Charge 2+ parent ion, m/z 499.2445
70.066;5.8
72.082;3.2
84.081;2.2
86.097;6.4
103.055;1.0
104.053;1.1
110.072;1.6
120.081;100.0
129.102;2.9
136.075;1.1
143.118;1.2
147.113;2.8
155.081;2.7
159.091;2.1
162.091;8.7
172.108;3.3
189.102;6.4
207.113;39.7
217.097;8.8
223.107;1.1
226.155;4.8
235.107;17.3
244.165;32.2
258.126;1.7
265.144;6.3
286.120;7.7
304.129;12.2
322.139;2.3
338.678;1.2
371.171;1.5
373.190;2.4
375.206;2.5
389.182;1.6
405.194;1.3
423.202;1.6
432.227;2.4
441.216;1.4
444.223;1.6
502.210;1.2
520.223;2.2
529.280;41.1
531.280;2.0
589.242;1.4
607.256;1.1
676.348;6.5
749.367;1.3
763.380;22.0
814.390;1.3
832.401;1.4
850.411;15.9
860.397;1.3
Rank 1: FSSFPGMPK
Confidence: near certain, 99%
Next best: none close
Precursor error: +0.6 ppm
Matched intensity: 86%
Protein match: Stromelysin-2 (MMP10, P09238)
Position in protein: 99-107
Measured neutral mass: 996.474 Da
Residues the ladder does not order: none
Fragment ions:
147.113	y1
244.165	y2
375.206	y3
432.227	y4
529.280	y5
265.144	y5 2+
676.348	y6
338.678	y6 2+
763.380	y7
850.411	y8
235.107	b2
322.139	b3
129.102	y1-H2O
226.155	y2-H2O
373.190	y7-H2O 2+
832.401	y8-H2O
217.097	b2-H2O
304.129	b3-H2O
207.113	a2
155.081	int(PG)
286.120	int(PGM)
389.182	int(SFPG)
70.066	P immonium
84.081	K-NH3 immonium
104.053	M immonium
120.081	F immonium

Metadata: The analysed material came from Homo sapiens. Proteolytic enzyme: trypsin. Measured on Q Exactive HF (HCD).